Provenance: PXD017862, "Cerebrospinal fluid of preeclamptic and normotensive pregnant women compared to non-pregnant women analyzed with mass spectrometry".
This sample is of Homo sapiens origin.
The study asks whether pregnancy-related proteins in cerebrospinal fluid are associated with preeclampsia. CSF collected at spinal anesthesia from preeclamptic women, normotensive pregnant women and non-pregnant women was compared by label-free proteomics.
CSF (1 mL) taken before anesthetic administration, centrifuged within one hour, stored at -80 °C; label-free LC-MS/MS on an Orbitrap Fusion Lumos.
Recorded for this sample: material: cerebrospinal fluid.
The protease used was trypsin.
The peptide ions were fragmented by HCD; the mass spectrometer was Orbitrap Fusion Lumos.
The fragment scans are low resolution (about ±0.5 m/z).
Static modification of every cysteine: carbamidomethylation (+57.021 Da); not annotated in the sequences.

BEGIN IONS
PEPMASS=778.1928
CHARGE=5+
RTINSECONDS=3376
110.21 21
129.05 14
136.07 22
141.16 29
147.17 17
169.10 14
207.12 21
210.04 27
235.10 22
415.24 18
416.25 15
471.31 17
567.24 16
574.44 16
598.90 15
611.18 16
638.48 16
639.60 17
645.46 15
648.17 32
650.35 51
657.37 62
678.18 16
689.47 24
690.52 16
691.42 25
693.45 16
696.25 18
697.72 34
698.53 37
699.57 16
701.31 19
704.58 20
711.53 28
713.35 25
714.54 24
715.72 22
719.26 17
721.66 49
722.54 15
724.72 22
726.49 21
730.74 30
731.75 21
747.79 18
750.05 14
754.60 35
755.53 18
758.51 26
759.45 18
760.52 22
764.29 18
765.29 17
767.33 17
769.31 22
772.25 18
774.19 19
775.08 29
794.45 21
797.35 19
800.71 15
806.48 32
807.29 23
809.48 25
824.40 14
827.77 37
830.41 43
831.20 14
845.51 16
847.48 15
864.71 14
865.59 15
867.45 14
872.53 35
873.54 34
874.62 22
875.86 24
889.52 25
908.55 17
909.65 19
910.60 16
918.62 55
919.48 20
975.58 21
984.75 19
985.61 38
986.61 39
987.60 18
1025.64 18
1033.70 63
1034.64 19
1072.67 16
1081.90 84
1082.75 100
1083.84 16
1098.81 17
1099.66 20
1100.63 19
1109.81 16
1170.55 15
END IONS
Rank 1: SFVHLEPMSHELPCGHTQTVQ[+0.9840]AHYILN[+0.9840]GGTLLGLK 30%; SFVHLEPMSHELPCGHTQTVQ[+0.9840]AHYILNGGTLLGLK selected as M+1 25%; SFVHLEPMSHELPCGHTQ[+0.9840]TVQAHYILNGGTLLGLK selected as M+1 20%; SFVHLEPMSHELPCGHTQ[+0.9840]TVQAHYILN[+0.9840]GGTLLGLK 15%
Species: Homo sapiens | Observed mass: 3885.928 Da
Marked peaks (best match):
- 110.21: imm. H
- 136.07: imm. Y
- 147.17: y1
- 207.12: a2
- 235.10: b2
- 471.31: b4
- 701.31: y7
- 704.58: b12^2
- 713.35: b6
- 730.74: b19^3
- 758.51: y8
- 806.48: b21^3
- 827.77: y23^3
- 830.41: b22^3
- 986.61: y10
- 987.60: y10 iso1
- 1081.90: b29^3
- 1099.66: y11